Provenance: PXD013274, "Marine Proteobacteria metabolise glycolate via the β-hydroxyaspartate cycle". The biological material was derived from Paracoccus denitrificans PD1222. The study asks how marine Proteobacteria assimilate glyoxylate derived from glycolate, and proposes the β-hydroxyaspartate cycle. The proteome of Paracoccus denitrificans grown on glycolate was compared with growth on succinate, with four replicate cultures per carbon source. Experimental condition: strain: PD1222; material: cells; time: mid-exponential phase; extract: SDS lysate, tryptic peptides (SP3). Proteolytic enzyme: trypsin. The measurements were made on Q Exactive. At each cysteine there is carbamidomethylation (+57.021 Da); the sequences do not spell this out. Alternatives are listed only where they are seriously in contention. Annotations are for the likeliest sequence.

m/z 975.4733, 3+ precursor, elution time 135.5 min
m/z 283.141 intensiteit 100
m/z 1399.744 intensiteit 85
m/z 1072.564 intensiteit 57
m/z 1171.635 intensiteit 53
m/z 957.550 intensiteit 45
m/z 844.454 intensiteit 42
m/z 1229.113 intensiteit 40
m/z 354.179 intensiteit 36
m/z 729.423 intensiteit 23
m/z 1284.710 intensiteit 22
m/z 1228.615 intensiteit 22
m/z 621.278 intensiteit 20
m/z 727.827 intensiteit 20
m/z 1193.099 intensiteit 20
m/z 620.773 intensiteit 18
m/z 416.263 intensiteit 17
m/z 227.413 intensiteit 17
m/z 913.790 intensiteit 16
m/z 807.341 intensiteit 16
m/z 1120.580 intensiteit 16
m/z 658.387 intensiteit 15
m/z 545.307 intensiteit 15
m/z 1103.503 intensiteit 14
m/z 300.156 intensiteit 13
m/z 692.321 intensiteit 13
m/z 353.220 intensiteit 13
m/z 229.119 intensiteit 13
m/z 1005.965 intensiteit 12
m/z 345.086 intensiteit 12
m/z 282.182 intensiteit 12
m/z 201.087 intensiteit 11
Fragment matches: 416.263: y4; 545.307: y5; 658.387: y6; 729.423: y7; 844.454: y8; 957.550: y9; 1072.564: y10; 1171.635: y11; 1284.710: y12; 1399.744: y13; 1193.099: y21++; 1228.615: y22++; 201.087: int EA; 229.119: int VE; 283.141: int PGQ; 300.156: int LDA; 354.179: int PGQA; 1229.113: y22++ isotope
Match: GEPGQAFCDVVEHVDIVDLDALEAVAR, probability 0.90
Modified residues: only the fixed ones; Molecular formula: C126H198N34O44S; Intensity explained: 76%; Bonds covered: 12 of 26; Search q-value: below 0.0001; Protein match: ATP-dependent carboxylate-amine ligase domain protein, ATP-grasp (Pden_3552, A1B7X8); Position in protein: 36-62